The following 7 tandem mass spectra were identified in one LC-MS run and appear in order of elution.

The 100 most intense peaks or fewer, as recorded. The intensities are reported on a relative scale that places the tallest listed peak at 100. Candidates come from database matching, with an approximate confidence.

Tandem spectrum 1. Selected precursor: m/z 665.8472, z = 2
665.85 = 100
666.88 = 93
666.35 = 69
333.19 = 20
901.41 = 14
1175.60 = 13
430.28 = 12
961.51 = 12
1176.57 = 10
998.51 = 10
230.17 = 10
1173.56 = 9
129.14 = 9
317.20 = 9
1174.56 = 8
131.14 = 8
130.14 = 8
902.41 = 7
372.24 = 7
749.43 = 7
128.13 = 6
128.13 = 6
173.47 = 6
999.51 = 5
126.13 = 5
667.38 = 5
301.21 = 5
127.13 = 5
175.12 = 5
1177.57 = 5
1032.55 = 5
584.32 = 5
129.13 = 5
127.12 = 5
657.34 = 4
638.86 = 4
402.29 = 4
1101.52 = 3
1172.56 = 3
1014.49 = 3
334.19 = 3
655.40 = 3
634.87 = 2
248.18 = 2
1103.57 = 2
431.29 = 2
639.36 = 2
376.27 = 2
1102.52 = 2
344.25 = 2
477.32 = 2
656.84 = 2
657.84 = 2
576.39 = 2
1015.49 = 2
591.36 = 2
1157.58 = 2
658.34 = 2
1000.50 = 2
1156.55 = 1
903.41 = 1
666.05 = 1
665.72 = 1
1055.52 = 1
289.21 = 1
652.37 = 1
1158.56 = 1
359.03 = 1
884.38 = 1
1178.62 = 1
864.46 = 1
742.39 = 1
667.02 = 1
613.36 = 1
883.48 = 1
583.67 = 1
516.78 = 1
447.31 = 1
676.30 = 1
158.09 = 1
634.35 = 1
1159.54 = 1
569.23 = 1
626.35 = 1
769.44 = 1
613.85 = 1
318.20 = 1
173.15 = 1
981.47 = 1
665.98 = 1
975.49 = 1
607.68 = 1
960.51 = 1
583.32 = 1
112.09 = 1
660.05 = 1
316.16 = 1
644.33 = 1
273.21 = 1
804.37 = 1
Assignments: [(665.85, "parent^2+"), (666.35, "parent^2+ 13C"), (333.19, "y3"), (901.41, "y8"), (430.28, "b2"), (998.51, "b7"), (230.17, "tag ion"), (129.14, "tag reporter"), (317.20, "b1"), (131.14, "tag reporter"), (130.14, "tag reporter"), (902.41, "y8 13C"), (128.13, "tag reporter"), (128.13, "tag reporter"), (999.51, "b7 13C"), (126.13, "tag reporter"), (127.13, "tag reporter"), (175.12, "y1"), (129.13, "tag reporter"), (127.12, "tag reporter"), (657.34, "parent-NH3^2+"), (402.29, "a2"), (1014.49, "y9"), (334.19, "y3 13C"), (655.40, "b4"), (431.29, "b2 13C"), (656.84, "parent-H2O^2+"), (657.84, "parent-NH3^2+ 13C"), (1015.49, "y9 13C"), (658.34, "parent-NH3^2+ 13C2"), (903.41, "y8 13C2"), (1055.52, "b8"), (289.21, "a1"), (884.38, "y8-NH3"), (883.48, "b6"), (676.30, "y6"), (158.09, "y1-NH3"), (569.23, "int(PQNND)"), (769.44, "b5"), (318.20, "b1 13C"), (981.47, "b7-NH3"), (112.09, "Imm-R-NH3"), (316.16, "y3-NH3")]
Sequence: [+229.1629]-SLPQNNDGTR (high, 99%)
Mods: a TMT 6/10/11-plex tag on the N-terminus; Formula: C51[13C]4H92N17[15N]O20; Calculated monoisotopic mass: 1329.6840 Da; Error: -3.1 ppm; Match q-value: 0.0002; Source protein: Trafficking protein particle complex subunit 12 (CTHT_0035990, G0S734); Protein's organism: Chaetomium thermophilum; Measured neutral mass: 1329.680 Da

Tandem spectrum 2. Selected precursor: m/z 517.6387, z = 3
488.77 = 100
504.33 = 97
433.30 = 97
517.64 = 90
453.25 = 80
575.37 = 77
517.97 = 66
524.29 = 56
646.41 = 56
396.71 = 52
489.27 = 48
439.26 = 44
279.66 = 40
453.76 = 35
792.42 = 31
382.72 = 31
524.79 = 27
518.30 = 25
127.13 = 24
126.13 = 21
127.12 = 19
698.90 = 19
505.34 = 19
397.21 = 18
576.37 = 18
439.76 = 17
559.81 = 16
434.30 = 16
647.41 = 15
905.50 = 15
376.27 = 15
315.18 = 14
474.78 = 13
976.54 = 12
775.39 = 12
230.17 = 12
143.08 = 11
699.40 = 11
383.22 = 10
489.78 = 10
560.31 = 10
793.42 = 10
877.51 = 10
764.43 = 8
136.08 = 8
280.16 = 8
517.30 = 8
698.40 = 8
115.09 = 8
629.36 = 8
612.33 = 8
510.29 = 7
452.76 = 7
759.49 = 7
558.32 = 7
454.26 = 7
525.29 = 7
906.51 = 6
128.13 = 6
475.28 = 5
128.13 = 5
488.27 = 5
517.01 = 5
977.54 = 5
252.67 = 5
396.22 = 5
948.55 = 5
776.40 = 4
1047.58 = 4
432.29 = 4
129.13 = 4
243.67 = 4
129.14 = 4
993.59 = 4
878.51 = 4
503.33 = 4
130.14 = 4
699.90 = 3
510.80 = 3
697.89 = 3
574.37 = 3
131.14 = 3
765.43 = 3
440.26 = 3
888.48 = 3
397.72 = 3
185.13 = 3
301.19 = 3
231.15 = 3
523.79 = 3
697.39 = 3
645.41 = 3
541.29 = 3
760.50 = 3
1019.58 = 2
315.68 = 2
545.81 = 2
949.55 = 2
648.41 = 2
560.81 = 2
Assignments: [(488.77, "b7^2+"), (504.33, "y3"), (433.30, "y2"), (517.64, "parent^3+"), (453.25, "b6^2+"), (575.37, "y4"), (517.97, "parent^3+ 13C"), (524.29, "b8^2+"), (646.41, "y5"), (396.71, "b5^2+"), (489.27, "b7^2+ 13C"), (279.66, "b3^2+"), (453.76, "b6^2+ 13C"), (792.42, "b5"), (524.79, "b8^2+ 13C"), (518.30, "parent^3+ 13C2"), (127.13, "tag reporter"), (126.13, "tag reporter"), (127.12, "tag reporter"), (505.34, "y3 13C"), (397.21, "b5^2+ 13C"), (576.37, "y4 13C"), (559.81, "b9^2+"), (434.30, "y2 13C"), (647.41, "y5 13C"), (905.50, "b6"), (376.27, "y1"), (315.18, "b4^2+"), (976.54, "b7"), (775.39, "b5-NH3"), (230.17, "tag ion"), (143.08, "int(AA)"), (489.78, "b7^2+ 13C2"), (560.31, "b9^2+ 13C"), (793.42, "b5 13C"), (877.51, "a6"), (764.43, "a5"), (136.08, "Imm-Y"), (280.16, "b3^2+ 13C"), (115.09, "int(AA-CO)"), (629.36, "b4"), (612.33, "b4-NH3"), (759.49, "y6"), (558.32, "b3"), (454.26, "b6^2+ 13C2"), (525.29, "b8^2+ 13C2"), (906.51, "b6 13C"), (128.13, "tag reporter"), (128.13, "tag reporter"), (977.54, "b7 13C"), (252.67, "y3^2+"), (948.55, "a7"), (776.40, "b5-NH3 13C"), (1047.58, "b8"), (129.13, "tag reporter"), (129.14, "tag reporter"), (993.59, "y8"), (878.51, "a6 13C"), (130.14, "tag reporter"), (131.14, "tag reporter"), (765.43, "a5 13C"), (888.48, "b6-NH3"), (397.72, "b5^2+ 13C2"), (185.13, "int(LA)"), (541.29, "b3-NH3"), (760.50, "y6 13C"), (1019.58, "a8"), (315.68, "b4^2+ 13C"), (949.55, "a7 13C"), (648.41, "y5 13C2"), (560.81, "b9^2+ 13C2")]
Sequence: [+229.1629]-RGDAYLAAAGK[+229.1629] (high, 99%)
Mods: a TMT 6/10/11-plex tag on the N-terminus and a TMT 6/10/11-plex tag on K11; Formula: C63[13C]8H117N17[15N]2O19; Calculated monoisotopic mass: 1549.8982 Da; Error: -2.5 ppm; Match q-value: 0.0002; Source protein: 2-nitropropane dioxygenase-like protein (CTHT_0038630, G0S8M6); Protein's organism: Chaetomium thermophilum; Measured neutral mass: 1549.894 Da

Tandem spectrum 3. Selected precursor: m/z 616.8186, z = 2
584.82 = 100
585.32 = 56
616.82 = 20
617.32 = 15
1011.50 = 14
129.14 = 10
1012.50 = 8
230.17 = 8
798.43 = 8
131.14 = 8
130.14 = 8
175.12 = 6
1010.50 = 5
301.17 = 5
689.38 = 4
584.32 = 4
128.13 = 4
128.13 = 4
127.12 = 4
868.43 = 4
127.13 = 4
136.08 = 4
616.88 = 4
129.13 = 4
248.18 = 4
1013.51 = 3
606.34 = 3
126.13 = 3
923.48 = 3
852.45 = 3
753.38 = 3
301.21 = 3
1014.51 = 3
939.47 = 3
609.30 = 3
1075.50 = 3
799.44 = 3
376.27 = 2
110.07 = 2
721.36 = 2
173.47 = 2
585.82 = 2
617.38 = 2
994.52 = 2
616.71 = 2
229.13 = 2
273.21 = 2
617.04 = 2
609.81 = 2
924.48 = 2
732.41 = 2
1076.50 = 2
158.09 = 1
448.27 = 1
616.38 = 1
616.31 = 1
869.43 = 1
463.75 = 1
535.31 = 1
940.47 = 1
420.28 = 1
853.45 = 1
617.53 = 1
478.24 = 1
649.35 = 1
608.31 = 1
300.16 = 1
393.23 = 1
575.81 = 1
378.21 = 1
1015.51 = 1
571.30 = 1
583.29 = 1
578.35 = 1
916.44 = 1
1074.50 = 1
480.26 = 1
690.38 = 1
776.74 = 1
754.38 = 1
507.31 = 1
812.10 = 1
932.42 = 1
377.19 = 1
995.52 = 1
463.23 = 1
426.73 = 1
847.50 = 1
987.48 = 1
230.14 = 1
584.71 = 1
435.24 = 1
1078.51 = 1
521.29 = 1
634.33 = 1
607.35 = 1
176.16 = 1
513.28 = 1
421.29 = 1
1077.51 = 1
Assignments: [(584.82, "parent-CH4SO^2+"), (585.32, "parent-CH4SO^2+ 13C"), (616.82, "parent^2+"), (617.32, "parent^2+ 13C"), (129.14, "tag reporter"), (230.17, "tag ion"), (131.14, "tag reporter"), (130.14, "tag reporter"), (175.12, "y1"), (689.38, "b5-CH4SO"), (128.13, "tag reporter"), (128.13, "tag reporter"), (127.12, "tag reporter"), (868.43, "y8-CH4SO"), (127.13, "tag reporter"), (136.08, "Imm-Y"), (129.13, "tag reporter"), (606.34, "b4"), (126.13, "tag reporter"), (923.48, "b7-CH4SO"), (852.45, "b6-CH4SO"), (753.38, "b5"), (301.21, "b1"), (721.36, "y7-CH4SO"), (585.82, "parent-CH4SO^2+ 13C2"), (994.52, "b8-CH4SO"), (229.13, "y2-NH3"), (273.21, "a1"), (924.48, "b7-CH4SO 13C"), (158.09, "y1-NH3"), (448.27, "b2"), (869.43, "y8-CH4SO 13C"), (535.31, "b3"), (420.28, "a2"), (853.45, "b6-CH4SO 13C"), (300.16, "y3-NH3"), (578.35, "a4"), (916.44, "b6"), (480.26, "y4"), (690.38, "b5-CH4SO 13C"), (754.38, "b5 13C"), (507.31, "a3"), (932.42, "y8"), (995.52, "b8-CH4SO 13C"), (463.23, "y4-NH3"), (987.48, "b7"), (634.33, "y6-CH4SO"), (607.35, "b4 13C"), (421.29, "a2 13C")]
Sequence: [+229.1629]-AFSAM[+15.9949]YAAR (fairly high, 90%)
Mods: a TMT 6/10/11-plex tag on the N-terminus and oxidation on M5; Formula: C52[13C]4H86N13[15N]O15S; Calculated monoisotopic mass: 1231.6222 Da; Error: +0.3 ppm; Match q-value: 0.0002; Source protein: Putative heat shock protein (CTHT_0055270, G0SBY8); Protein's organism: Chaetomium thermophilum; Measured neutral mass: 1231.623 Da

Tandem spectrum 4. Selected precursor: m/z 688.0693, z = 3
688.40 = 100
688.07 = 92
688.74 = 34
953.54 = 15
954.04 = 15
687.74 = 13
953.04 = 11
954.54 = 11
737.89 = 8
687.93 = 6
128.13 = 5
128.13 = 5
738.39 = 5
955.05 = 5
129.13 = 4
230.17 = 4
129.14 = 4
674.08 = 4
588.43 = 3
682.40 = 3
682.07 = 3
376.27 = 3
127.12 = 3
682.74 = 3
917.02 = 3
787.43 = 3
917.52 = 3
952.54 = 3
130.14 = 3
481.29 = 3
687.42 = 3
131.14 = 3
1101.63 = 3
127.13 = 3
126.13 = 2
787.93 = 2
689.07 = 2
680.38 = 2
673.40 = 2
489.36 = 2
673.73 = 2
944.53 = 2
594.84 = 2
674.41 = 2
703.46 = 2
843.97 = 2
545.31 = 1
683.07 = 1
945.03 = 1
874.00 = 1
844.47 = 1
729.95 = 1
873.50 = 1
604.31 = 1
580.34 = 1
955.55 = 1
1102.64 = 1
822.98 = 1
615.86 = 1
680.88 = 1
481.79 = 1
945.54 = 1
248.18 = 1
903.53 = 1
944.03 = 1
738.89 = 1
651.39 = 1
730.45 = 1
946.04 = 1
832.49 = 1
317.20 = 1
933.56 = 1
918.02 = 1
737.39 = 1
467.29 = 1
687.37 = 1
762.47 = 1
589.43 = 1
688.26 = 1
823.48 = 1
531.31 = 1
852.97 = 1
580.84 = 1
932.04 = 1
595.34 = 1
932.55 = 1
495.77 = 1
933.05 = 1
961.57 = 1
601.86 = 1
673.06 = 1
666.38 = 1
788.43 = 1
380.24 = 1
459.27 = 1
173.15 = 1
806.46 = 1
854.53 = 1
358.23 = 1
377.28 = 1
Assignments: [(688.40, "parent^3+ 13C"), (688.07, "parent^3+"), (688.74, "parent^3+ 13C2"), (737.89, "b10^2+"), (128.13, "tag reporter"), (128.13, "tag reporter"), (738.39, "b10^2+ 13C"), (129.13, "tag reporter"), (230.17, "tag ion"), (129.14, "tag reporter"), (588.43, "y3"), (682.40, "parent-H2O^3+ 13C"), (682.07, "parent-H2O^3+"), (376.27, "y1"), (127.12, "tag reporter"), (682.74, "parent-H2O^3+ 13C2"), (787.43, "b11^2+"), (130.14, "tag reporter"), (481.29, "b5^2+"), (131.14, "tag reporter"), (1101.63, "y8"), (127.13, "tag reporter"), (126.13, "tag reporter"), (787.93, "b11^2+ 13C"), (689.07, "parent^3+ 13C3"), (680.38, "b9^2+"), (489.36, "y2"), (703.46, "y4"), (843.97, "b12^2+"), (683.07, "parent-H2O^3+ 13C3"), (874.00, "y12^2+ 13C"), (844.47, "b12^2+ 13C"), (729.95, "y9^2+"), (873.50, "y12^2+"), (604.31, "b4"), (580.34, "b7^2+"), (1102.64, "y8 13C"), (822.98, "y11^2+"), (615.86, "b8^2+"), (680.88, "b9^2+ 13C"), (481.79, "b5^2+ 13C"), (903.53, "y6"), (738.89, "b10^2+ 13C2"), (730.45, "y9^2+ 13C"), (317.20, "b1"), (589.43, "y3 13C"), (823.48, "y11^2+ 13C"), (580.84, "b7^2+ 13C"), (961.57, "b5"), (788.43, "b11^2+ 13C2"), (377.28, "y1 13C")]
Sequence: [+229.1629]-STGEK[+229.1629]PTAEDVIK[+229.1629] (high, 99%)
Mods: a TMT 6/10/11-plex tag on the N-terminus, a TMT 6/10/11-plex tag on K5 and a TMT 6/10/11-plex tag on K13; Formula: C82[13C]12H159N18[15N]3O29; Calculated monoisotopic mass: 2061.1926 Da; Error: -3.2 ppm; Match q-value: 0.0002; Source protein: Letm1 RBD domain-containing protein (CTHT_0073430, G0SHU7); Protein's organism: Chaetomium thermophilum; Measured neutral mass: 2061.186 Da

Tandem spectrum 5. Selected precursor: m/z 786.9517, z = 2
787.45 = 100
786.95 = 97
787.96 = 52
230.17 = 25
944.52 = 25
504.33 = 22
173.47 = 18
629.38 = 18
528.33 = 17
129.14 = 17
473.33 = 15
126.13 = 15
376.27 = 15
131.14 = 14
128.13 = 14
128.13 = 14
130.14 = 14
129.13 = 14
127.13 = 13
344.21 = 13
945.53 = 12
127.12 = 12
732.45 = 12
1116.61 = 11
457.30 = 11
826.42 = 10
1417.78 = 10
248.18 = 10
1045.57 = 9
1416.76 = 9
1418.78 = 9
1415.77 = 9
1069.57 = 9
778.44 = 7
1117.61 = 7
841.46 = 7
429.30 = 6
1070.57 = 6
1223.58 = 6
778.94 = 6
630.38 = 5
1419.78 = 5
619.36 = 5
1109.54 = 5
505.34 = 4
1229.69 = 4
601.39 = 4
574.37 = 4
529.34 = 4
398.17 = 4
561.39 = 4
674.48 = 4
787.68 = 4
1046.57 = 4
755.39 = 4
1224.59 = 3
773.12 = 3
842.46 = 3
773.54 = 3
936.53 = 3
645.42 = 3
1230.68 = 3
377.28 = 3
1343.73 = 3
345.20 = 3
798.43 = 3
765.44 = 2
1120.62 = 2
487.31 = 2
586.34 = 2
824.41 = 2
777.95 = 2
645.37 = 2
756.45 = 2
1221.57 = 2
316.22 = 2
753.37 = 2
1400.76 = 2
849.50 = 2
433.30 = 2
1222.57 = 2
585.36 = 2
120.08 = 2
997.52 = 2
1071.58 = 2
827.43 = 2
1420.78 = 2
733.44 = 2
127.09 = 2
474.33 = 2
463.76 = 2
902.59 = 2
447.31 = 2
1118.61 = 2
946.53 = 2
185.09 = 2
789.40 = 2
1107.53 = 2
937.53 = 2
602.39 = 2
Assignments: [(787.45, "parent^2+ 13C"), (786.95, "parent^2+"), (787.96, "parent^2+ 13C2"), (230.17, "tag ion"), (944.52, "y6"), (504.33, "y2"), (629.38, "b4"), (528.33, "b3"), (129.14, "tag reporter"), (126.13, "tag reporter"), (376.27, "y1"), (131.14, "tag reporter"), (128.13, "tag reporter"), (128.13, "tag reporter"), (130.14, "tag reporter"), (129.13, "tag reporter"), (127.13, "tag reporter"), (344.21, "b1"), (945.53, "y6 13C"), (127.12, "tag reporter"), (732.45, "y4"), (1116.61, "y8"), (457.30, "b2"), (1045.57, "y7"), (1069.57, "b8"), (778.44, "parent-NH3^2+"), (1117.61, "y8 13C"), (841.46, "b6"), (429.30, "a2"), (1070.57, "b8 13C"), (778.94, "parent-NH3^2+ 13C"), (630.38, "b4 13C"), (619.36, "y3"), (505.34, "y2 13C"), (1229.69, "y9"), (601.39, "a4"), (529.34, "b3 13C"), (1046.57, "y7 13C"), (842.46, "b6 13C"), (936.53, "b7-H2O"), (377.28, "y1 13C"), (487.31, "y2-NH3"), (777.95, "parent-H2O^2+"), (316.22, "a1"), (1071.58, "b8 13C2"), (733.44, "y4 13C"), (463.76, "y6-H2O^2+"), (1118.61, "y8 13C2"), (946.53, "y6 13C2"), (937.53, "b7-H2O 13C"), (602.39, "a4 13C")]
Sequence: [+229.1629]-NIATPDLDQK[+229.1629] (high, 99%)
Mods: a TMT 6/10/11-plex tag on the N-terminus and a TMT 6/10/11-plex tag on K10; Formula: C63[13C]8H119N15[15N]2O22; Calculated monoisotopic mass: 1571.8925 Da; Error: -2.3 ppm; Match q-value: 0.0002; Source protein: AP complex subunit beta (CTHT_0019150, G0S302); Protein's organism: Chaetomium thermophilum; Measured neutral mass: 1571.889 Da

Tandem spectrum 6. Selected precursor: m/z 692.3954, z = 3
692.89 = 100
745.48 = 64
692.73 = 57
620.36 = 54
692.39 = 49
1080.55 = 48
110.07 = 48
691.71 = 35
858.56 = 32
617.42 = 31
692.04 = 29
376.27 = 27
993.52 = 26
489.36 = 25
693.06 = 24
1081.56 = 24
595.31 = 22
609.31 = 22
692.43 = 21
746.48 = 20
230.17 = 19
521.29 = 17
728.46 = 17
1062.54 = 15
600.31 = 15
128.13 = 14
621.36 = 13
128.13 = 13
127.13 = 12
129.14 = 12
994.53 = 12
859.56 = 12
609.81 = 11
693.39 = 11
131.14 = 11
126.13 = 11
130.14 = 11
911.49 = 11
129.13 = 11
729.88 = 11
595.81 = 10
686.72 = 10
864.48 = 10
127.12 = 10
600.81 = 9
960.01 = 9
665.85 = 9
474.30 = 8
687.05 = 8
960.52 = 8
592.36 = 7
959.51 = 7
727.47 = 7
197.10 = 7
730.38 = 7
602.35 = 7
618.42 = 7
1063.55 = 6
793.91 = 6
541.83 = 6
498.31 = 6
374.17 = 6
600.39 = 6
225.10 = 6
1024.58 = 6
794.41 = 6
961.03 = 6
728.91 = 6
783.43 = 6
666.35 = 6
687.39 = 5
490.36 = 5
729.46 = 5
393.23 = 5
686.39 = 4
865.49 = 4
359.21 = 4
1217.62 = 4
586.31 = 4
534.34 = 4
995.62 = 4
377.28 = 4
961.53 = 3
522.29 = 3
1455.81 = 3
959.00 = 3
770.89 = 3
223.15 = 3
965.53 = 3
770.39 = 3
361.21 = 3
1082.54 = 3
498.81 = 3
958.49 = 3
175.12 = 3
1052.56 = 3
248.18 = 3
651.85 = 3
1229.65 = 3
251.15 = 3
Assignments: [(745.48, "y4"), (692.73, "parent^3+ 13C"), (620.36, "b3"), (692.39, "parent^3+"), (1080.55, "b7"), (110.07, "Imm-H"), (858.56, "y5"), (617.42, "y3"), (376.27, "y1"), (993.52, "b6"), (489.36, "y2"), (693.06, "parent^3+ 13C2"), (1081.56, "b7 13C"), (609.31, "b8^2+"), (746.48, "y4 13C"), (230.17, "tag ion"), (521.29, "b2"), (1062.54, "b7-H2O"), (600.31, "b8-H2O^2+"), (128.13, "tag reporter"), (621.36, "b3 13C"), (128.13, "tag reporter"), (127.13, "tag reporter"), (129.14, "tag reporter"), (994.53, "b6 13C"), (859.56, "y5 13C"), (609.81, "b8^2+ 13C"), (693.39, "parent^3+ 13C3"), (131.14, "tag reporter"), (126.13, "tag reporter"), (130.14, "tag reporter"), (129.13, "tag reporter"), (729.88, "b10^2+"), (686.72, "parent-NH3^3+"), (864.48, "b5"), (127.12, "tag reporter"), (600.81, "b8-H2O^2+ 13C"), (665.85, "b9^2+"), (687.05, "parent-NH3^3+ 13C"), (592.36, "a3"), (727.47, "y4-H2O"), (197.10, "int(SH-CO)"), (730.38, "b10^2+ 13C"), (602.35, "b3-H2O"), (618.42, "y3 13C"), (1063.55, "b7-H2O 13C"), (793.91, "b11^2+"), (541.83, "y7^2+"), (498.31, "y6^2+"), (374.17, "int(PFE)"), (600.39, "y3-NH3"), (225.10, "int(SH)"), (794.41, "b11^2+ 13C"), (666.35, "b9^2+ 13C"), (687.39, "parent-NH3^3+ 13C2"), (490.36, "y2 13C"), (393.23, "b1"), (686.39, "parent-H2O^3+"), (865.49, "b5 13C"), (1217.62, "b8"), (995.62, "y6"), (377.28, "y1 13C"), (522.29, "b2 13C"), (1455.81, "y10"), (223.15, "int(HI-CO)"), (965.53, "a6"), (498.81, "y6^2+ 13C"), (1052.56, "a7"), (251.15, "int(HI)")]
Sequence: [+229.1629]-YQVPFESHIQQLK[+229.1629] (high, 99%)
Mods: a TMT 6/10/11-plex tag on the N-terminus and a TMT 6/10/11-plex tag on K13; Formula: C91[13C]8H153N21[15N]2O25; Calculated monoisotopic mass: 2074.1617 Da; Error: +1.3 ppm; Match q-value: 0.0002; Source protein: nitric oxide dioxygenase (CTHT_0058780, G0SCY1); Protein's organism: Chaetomium thermophilum; Measured neutral mass: 2074.164 Da

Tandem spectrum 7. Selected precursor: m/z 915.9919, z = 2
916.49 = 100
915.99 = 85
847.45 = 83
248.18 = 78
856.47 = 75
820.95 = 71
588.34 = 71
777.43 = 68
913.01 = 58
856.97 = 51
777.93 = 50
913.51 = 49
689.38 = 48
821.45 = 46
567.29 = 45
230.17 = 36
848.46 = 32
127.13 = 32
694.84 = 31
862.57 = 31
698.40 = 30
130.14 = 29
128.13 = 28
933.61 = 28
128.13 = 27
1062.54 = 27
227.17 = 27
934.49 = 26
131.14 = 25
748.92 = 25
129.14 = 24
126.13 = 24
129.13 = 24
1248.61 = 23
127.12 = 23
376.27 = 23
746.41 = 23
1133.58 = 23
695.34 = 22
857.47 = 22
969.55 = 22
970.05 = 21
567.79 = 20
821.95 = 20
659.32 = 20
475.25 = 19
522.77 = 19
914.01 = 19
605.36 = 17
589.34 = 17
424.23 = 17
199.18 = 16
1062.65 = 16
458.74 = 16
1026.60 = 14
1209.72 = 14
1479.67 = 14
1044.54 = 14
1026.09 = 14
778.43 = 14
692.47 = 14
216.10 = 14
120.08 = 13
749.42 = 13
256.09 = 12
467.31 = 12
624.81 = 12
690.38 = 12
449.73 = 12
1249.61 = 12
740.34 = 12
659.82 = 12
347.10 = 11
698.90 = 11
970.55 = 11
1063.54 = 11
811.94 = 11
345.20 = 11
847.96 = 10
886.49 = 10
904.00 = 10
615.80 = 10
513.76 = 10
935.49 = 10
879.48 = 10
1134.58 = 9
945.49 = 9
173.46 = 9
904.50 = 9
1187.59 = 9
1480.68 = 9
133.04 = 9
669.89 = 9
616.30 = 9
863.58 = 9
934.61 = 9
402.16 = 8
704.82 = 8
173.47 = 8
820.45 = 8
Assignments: [(916.49, "parent^2+ 13C"), (915.99, "parent^2+"), (230.17, "tag ion"), (127.13, "tag reporter"), (130.14, "tag reporter"), (128.13, "tag reporter"), (128.13, "tag reporter"), (131.14, "tag reporter"), (129.14, "tag reporter"), (126.13, "tag reporter"), (129.13, "tag reporter"), (127.12, "tag reporter"), (345.20, "b1"), (886.49, "y7"), (945.49, "b6"), (1187.59, "y9")]
Sequence: [+229.1629]-DLSVWDVVAQQWR (fairly high, 90%)
Mods: a TMT 6/10/11-plex tag on the N-terminus; Formula: C81[13C]4H128N21[15N]O23; Calculated monoisotopic mass: 1829.9627 Da; Error: +3.6 ppm; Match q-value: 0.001; Source protein: Beta-glucosidase cel3A (CTHT_0046670, G0S9P9); Protein's organism: Chaetomium thermophilum; Measured neutral mass: 1829.969 Da

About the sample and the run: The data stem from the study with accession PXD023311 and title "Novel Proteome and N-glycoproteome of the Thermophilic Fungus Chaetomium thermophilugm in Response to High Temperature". Taxon: Thermochaetoides thermophila. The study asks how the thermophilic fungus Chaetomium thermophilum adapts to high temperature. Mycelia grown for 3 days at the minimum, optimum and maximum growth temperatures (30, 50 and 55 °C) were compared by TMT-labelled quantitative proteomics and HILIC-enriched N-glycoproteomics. Conditions of this sample: strain: CGMCC 3.17990; material: mycelium; medium: CCM medium; time: 3 days growth; temperature: 30, 50 and 55 °C mixed in one TMT set; fraction: 14. Digestion protease: trypsin. Instrument used: Q Exactive Plus. Fragmentation used: HCD.